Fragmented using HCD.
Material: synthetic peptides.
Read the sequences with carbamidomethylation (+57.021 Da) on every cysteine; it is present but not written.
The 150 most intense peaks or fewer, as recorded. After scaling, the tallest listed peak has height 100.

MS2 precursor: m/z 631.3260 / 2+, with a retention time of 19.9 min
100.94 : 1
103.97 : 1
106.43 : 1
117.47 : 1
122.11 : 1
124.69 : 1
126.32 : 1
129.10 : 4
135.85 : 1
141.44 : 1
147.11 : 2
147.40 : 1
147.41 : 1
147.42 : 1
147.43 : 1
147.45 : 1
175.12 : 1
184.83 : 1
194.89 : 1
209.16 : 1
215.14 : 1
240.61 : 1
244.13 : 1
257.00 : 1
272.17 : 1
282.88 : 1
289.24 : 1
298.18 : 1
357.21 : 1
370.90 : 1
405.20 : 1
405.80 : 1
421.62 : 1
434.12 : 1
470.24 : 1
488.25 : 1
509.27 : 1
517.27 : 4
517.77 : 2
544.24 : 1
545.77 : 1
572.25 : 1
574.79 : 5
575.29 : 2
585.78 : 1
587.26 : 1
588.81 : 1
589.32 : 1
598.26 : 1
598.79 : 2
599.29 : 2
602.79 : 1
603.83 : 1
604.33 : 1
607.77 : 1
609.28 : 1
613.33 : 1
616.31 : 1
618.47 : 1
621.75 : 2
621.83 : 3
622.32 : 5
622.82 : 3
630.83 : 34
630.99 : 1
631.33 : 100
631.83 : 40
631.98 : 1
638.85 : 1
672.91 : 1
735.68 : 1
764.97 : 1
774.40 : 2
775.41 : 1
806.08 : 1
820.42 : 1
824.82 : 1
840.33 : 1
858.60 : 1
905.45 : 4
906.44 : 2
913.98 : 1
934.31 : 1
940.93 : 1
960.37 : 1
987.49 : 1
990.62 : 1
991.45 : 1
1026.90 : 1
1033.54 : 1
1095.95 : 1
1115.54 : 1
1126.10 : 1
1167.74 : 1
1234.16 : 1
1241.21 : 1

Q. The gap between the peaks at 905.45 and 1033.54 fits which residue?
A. The interval measures 128.09 and matches lysine (K), residue mass 128.09.

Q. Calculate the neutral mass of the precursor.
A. In daltons, 1260.637, from (m/z − 1.00728) × 2.

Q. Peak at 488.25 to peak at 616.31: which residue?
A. The match is glutamine (Q): gap 128.06, residue mass 128.06.

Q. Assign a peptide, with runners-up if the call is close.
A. IDKMQEELQK
ID confidence: very high

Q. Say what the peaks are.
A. 129.10 -> y1-H2O, 147.11 -> y1, 357.21 -> b3, 470.24 -> b4-H2O, 488.25 -> b4, 517.27 -> y8^2+, 517.77 -> y8^2+ iso1, 574.79 -> y9^2+, 575.29 -> y9^2+ iso1, 616.31 -> b5, 622.32 -> p-H2O^2+, 622.82 -> p-H2O^2+ iso1, 631.33 -> p^2+, 631.83 -> p^2+ iso1, 774.40 -> y6, 775.41 -> y6 iso1, 905.45 -> y7, 906.44 -> y7 iso1, 987.49 -> b8, 1033.54 -> y8, 1115.54 -> b9

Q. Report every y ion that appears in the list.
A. y1, y6, y7, y8 and y9.

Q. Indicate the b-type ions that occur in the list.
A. b3, b4, b5, b8 and b9.

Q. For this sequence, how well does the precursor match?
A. Using the theoretical m/z of 631.3265, one obtains an error of -0.7 ppm.

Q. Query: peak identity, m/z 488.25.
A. m/z 488.25 represents b4, namely the first 4 residues (IDKM), charge 1+.